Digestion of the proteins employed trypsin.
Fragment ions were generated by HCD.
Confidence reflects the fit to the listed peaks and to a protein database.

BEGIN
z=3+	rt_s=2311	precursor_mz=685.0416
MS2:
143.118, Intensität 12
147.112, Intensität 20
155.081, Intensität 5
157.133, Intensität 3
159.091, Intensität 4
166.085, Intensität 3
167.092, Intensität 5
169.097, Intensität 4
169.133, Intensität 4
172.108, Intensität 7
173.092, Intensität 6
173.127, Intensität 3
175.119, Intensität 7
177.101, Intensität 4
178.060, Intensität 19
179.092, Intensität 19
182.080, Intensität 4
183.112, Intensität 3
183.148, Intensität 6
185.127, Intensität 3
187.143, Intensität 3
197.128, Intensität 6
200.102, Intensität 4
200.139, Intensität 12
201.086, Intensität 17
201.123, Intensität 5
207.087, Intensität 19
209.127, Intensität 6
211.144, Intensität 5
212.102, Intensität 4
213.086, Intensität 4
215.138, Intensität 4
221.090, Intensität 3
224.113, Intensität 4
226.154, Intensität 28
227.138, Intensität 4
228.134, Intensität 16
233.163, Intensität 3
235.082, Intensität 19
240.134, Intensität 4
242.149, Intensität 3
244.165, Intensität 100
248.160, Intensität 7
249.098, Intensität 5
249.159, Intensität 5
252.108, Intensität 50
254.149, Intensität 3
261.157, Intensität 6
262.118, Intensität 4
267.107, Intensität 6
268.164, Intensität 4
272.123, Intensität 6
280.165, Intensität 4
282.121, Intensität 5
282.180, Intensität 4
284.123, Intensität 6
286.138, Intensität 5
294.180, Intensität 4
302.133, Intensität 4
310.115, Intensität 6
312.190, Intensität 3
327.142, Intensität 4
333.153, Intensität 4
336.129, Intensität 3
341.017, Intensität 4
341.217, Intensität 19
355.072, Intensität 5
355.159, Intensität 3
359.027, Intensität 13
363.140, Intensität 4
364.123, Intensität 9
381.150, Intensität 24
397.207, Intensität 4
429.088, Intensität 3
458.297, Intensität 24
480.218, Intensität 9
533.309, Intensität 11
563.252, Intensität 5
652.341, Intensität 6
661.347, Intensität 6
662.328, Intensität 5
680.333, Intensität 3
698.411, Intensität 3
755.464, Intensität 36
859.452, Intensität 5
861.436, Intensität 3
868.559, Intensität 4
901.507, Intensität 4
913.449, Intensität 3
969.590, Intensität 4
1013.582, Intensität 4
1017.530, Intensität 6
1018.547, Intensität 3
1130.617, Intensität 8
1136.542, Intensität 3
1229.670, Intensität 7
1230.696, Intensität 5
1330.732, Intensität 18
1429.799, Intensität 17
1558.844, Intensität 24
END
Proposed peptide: GH[Carbamidomethyl]EVTVLRPSTSIFLDPK - very low, 20%; or [Carbamidomethyl]-GHEVTVLRPSTSIFLDPK - very low, 15%
Same sequence; the site is what is uncertain.
Peak assignments, taking the likeliest candidate:
| m/z | ion |
|---|---|
| 147.112 | y1 |
| 224.113 | a2 |
| 226.154 | y2-H2O |
| 227.138 | y2-NH3 |
| 244.165 | y2 |
| 252.108 | b2 |
| 286.138 | int. PST |
| 363.140 | b3-H2O |
| 381.150 | b3 |
| 397.207 | b7(2+) |
| 480.218 | b4 |
| 563.252 | b5-H2O |
| 652.341 | b12-H2O(2+) |
| 661.347 | b12(2+) |
| 662.328 | b6-H2O |
| 680.333 | b6 |
| 901.507 | y16(2+) |